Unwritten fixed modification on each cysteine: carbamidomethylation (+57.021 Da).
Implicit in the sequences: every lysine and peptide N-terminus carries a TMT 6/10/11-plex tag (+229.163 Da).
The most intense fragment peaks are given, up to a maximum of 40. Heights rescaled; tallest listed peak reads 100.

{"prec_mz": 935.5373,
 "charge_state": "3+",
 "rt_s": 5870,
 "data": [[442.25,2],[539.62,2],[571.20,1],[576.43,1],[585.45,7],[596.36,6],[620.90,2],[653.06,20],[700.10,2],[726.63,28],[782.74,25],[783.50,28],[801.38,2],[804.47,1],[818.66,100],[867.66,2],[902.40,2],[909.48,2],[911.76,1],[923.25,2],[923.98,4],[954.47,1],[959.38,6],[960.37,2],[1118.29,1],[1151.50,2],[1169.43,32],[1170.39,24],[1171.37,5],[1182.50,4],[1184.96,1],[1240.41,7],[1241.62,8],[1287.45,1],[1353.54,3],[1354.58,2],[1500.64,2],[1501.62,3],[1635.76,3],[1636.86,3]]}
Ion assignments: {"y4": 442.25, "y11^2+": 585.45, "b6^2+": 596.36, "y12^2+": 620.90, "b7^2+": 653.06, "b8^2+": 726.63, "b9^2+": 782.74, "b10^2+": 818.66, "b12^2+": 923.98, "y9": 959.38, "y9 13C": 960.37, "y11": 1169.43, "y11 13C": 1170.39, "b17^2+": 1182.50, "y12": 1240.41, "y13": 1353.54, "y13 13C": 1354.58, "y14": 1500.64, "b10": 1635.76, "b10 13C": 1636.86}
Sequence: AKYEQLLFLAPLGTTEEPLGR (prob. 0.99)
Mods: only the fixed ones | Formula: C124[13C]8H212N28[15N]2O36 | Theoretical neutral mass: 2803.5890 Da | Precursor error: +0.4 ppm | Bond coverage: 7 of 20 | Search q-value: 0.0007 | Species: Mus musculus | Precursor neutral mass: 2803.590 Da | Residues the ladder does not order: A1-L6, P11-L12, G13-E17, P18-R21

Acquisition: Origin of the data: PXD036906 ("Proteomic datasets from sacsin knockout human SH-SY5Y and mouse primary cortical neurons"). The sample was obtained from Mus musculus. The enzyme used for digestion was trypsin. Fragment ions were generated by CID. Fragments were measured at unit resolution, so match them within 0.5 m/z.